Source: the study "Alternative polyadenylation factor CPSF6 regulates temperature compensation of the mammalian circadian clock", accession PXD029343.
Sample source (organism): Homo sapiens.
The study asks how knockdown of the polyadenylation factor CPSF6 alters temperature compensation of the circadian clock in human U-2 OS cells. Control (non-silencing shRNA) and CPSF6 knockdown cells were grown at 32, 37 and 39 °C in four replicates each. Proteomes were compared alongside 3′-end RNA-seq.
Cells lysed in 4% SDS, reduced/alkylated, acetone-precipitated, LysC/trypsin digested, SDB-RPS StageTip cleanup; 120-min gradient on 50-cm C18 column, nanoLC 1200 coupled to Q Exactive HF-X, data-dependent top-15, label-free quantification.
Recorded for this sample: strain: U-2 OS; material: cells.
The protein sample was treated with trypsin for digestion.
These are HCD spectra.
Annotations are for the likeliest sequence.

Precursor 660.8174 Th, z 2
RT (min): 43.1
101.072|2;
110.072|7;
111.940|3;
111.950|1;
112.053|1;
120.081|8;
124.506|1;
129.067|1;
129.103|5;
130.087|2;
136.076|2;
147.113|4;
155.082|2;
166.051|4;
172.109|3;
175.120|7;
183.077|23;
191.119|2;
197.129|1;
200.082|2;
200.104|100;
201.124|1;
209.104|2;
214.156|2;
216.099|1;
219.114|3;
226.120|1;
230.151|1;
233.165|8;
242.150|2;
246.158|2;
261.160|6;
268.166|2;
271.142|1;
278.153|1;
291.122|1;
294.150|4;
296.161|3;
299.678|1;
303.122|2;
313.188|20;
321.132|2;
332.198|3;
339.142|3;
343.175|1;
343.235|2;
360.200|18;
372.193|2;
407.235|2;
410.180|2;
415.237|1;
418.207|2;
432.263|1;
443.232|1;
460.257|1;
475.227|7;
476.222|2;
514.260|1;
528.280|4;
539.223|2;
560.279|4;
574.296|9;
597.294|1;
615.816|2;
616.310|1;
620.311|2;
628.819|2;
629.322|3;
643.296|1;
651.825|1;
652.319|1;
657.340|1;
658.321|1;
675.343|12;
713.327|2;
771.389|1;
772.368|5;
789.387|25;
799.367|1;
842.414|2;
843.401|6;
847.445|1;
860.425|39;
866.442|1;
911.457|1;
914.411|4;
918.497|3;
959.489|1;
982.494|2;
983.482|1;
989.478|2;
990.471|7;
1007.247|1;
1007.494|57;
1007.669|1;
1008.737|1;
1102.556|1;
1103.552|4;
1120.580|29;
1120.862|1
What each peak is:
mz,ion
147.11,y1
294.15,y2
407.24,y3
911.46,y7
982.49,y8
560.28,y9++
339.14,b3
410.18,b4
539.22,b5
799.37,b7
914.41,b8
129.10,y1-H2O
130.09,y1-NH3
230.15,y2-CH4SO
343.24,y3-CH4SO
918.50,y8-CH4SO
528.28,y9-CH4SO++
321.13,b3-H2O
628.82,p-CH4SO++
110.07,imm H
120.08,imm F
629.32,p-CH4SO++ isotope
Rank 1: NSHAEFLDIM[Oxidation]K
Match probability: 0.90
Next best: none close
PTMs: oxidation on M10 | Formula: C57H89N15O19S | Monoisotopic mass: 1319.6180 Da | Error: +1.7 ppm | Matched intensity: 13% | Bonds covered: 8 of 10 | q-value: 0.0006 | Observed mass: 1319.620 Da
Likely also present: AQIFANTVDNAR, 2+, precursor 660.35. Ions: y1 175.12, b2 200.10, y2 246.16, b3 313.19, y3 360.20, b4 460.26, y4 475.23, y5 574.30, y6 675.34, y7 789.39, y8 860.43, y9 1007.49, y10 1120.58